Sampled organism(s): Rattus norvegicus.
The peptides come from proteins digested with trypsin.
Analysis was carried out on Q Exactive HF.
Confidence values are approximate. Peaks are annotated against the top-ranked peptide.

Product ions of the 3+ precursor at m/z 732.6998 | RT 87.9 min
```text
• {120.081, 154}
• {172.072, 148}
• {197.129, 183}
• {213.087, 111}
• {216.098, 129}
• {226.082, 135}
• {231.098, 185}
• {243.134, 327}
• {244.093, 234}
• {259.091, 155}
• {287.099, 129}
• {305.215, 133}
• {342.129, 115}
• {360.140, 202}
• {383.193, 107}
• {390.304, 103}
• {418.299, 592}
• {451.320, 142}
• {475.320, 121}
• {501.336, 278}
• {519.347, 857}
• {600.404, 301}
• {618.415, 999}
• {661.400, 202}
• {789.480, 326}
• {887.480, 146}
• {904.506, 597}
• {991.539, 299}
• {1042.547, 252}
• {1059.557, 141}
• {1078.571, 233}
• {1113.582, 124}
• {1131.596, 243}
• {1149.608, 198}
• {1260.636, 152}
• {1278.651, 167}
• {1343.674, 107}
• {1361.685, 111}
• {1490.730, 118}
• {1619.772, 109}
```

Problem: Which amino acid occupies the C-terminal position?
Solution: L/I, that is, leucine or isoleucine.

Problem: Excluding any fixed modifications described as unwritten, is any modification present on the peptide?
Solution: Yes, it bears a TMTpro tag on the N-terminus.

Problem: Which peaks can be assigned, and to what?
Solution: b1 +(tmtpro)-I = 418.299, b2 +T = 519.347, b3 +V = 618.415, b5 +NG = 789.480, b6 +D = 904.506, b7 +S = 991.539, b8 +S = 1078.571, b9 +A = 1149.608, b10 +E = 1278.651, y2-H2O = 243.134, b2-H2O = 501.336, b3-H2O = 600.404, b6-NH3 = 887.480, b9-H2O = 1131.596, b10-H2O = 1260.636, b11-H2O = 1361.685, b12-H2O = 1490.730, b13-H2O = 1619.772, a1 = 390.304, internal-NG = 172.072, internal-ET-H2O = 213.087, internal-NE-CO = 216.098, internal-NE-H2O = 226.082, internal-ET = 231.098, internal-NE = 244.093, internal-EE = 259.091, internal-NGD = 287.099, internal-ETE-H2O = 342.129, internal-ETE = 360.140, cleaved tag = 305.215

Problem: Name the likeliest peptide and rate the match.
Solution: (tmtpro)-ITVNGDSSAETEELANEI, probability 99%